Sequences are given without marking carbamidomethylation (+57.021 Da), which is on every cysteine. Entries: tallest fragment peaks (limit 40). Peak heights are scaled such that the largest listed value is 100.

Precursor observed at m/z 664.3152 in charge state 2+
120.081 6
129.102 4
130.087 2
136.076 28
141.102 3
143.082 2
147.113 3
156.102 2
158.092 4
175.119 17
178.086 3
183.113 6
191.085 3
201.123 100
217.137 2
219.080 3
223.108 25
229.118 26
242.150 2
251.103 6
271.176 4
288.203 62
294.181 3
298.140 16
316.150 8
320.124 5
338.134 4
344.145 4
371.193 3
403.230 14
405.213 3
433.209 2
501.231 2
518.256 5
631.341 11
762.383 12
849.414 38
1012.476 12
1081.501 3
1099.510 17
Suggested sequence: DLSYSMLDDLR - 99%
Modified residues: none | Formula: C56H90N14O21S | Precursor mass error: +2.5 ppm | Explained intensity: 90% | Species: Homo sapiens | Measured neutral mass: 1326.616 Da | Stretches of unproven order: D1-L2
Peak identities: 175.119 = y1 | 288.203 = y2 | 403.230 = y3 | 518.256 = y4 | 631.341 = y5 | 762.383 = y6 | 849.414 = y7 | 1012.476 = y8 | 1099.510 = y9 | 229.118 = b2 | 316.150 = b3 | 158.092 = y1-NH3 | 271.176 = y2-NH3 | 501.231 = y4-NH3 | 1081.501 = y9-H2O | 298.140 = b3-H2O | 201.123 = a2 | 191.085 = int. SM-CO | 219.080 = int. SM | 223.108 = int. SY-CO | 251.103 = int. SY | 320.124 = int. SYS-H2O | 338.134 = int. SYS | 344.145 = int. LDD | 136.076 = imm Y

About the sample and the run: Species: Homo sapiens. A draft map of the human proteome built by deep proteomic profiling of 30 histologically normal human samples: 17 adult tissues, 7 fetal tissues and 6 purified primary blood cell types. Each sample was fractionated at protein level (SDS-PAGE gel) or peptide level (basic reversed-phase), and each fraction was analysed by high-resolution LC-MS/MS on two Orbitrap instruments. Peptides were fragmented with HCD.